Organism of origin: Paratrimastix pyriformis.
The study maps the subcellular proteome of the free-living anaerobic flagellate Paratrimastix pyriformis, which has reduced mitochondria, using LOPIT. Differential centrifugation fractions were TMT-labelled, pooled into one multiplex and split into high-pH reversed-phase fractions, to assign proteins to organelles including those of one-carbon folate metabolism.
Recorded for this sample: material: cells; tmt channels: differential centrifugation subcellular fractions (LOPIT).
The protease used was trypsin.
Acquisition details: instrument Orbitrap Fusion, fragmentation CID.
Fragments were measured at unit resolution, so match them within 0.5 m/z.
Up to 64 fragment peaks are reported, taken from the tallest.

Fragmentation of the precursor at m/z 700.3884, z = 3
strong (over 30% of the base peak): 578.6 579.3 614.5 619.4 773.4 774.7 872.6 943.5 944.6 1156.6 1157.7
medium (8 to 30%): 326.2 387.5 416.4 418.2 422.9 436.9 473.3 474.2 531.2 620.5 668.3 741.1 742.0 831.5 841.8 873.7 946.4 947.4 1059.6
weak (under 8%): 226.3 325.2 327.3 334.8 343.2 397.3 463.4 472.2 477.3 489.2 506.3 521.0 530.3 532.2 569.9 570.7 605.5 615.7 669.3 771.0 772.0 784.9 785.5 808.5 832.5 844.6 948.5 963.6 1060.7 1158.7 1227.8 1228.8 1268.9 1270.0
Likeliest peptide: (tmt)-IYLPGVAPIDYHLNER (firm, 99%)
PTMs: a TMT 6/10/11-plex tag on the N-terminus; Error: +0.9 ppm; Bonds covered: 12 of 15; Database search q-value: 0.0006; From protein: Transmembrane 9 superfamily member (PAPYR_7008, A0ABQ8UI02); Position in protein: 16-31; Protein's organism: Paratrimastix pyriformis; Neutral mass: 2098.143 Da; Residues the ladder does not order: P4-G5, N14-R16
Interpreted peaks: y9++ 578.6, b7 943.5, y10++ 614.5, b5 773.4, b7 13C 944.6, y9 1156.6, b3 619.4, y9 13C 1157.7, b6 872.6, b6 13C 873.7, y7 946.4, b6++ or y11-H2O+++ 436.9, y4 531.2, y5 668.3, b3 13C 620.5, y7 13C 947.4, y6++ 416.4, y6 831.5, b13++ 841.8, y3 418.2, y13++ 741.1, b5++ 387.5, y8 1059.6, b12++ 784.9, y5 13C 669.3, y9-H2O++ 569.9, b2 506.3, y5++ 334.8, y4 13C 532.2, y8 13C 1060.7, b1 343.2, y8++ 530.3